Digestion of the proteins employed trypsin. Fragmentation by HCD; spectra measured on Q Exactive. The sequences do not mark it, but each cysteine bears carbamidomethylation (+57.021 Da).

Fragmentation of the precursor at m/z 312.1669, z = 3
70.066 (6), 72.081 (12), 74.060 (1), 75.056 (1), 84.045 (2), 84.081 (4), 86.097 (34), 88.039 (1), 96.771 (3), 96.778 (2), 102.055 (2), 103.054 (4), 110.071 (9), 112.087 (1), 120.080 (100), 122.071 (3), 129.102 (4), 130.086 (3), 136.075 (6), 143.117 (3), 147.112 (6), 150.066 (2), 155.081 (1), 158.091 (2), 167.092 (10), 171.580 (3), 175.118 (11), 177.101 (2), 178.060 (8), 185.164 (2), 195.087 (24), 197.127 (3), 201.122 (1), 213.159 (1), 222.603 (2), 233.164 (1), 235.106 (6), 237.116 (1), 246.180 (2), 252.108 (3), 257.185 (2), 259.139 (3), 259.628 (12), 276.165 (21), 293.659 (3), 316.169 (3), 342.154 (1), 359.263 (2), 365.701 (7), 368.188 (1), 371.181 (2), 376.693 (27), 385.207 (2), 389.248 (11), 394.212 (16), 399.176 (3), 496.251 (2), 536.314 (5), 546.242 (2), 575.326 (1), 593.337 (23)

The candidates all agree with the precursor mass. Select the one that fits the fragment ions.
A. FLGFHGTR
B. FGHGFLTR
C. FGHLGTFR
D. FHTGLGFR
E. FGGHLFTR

FGHGFLTR, candidate B. Match counts for b and y ions: 3 for A, 11 for B, 6 for C, 2 for D and 6 for E.

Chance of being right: 99%
Annotation: 74.060 (imm. T); 86.097 (imm. L/I); 110.071 (imm. H); 112.087 (imm. R-NH3); 120.080 (imm. F); 158.091 (y1-NH3); 167.092 (internal GH-CO); 171.580 (b3++); 175.118 (y1); 177.101 (a2); 195.087 (internal GH); 252.108 (internal GHG); 259.139 (y2-NH3); 276.165 (y2); 342.154 (b3); 365.701 (y6++); 371.181 (a4); 385.207 (y7-H2O++); 389.248 (y3); 394.212 (y7++); 399.176 (b4); 536.314 (y4); 546.242 (b5); 575.326 (y5-H2O); 593.337 (y5)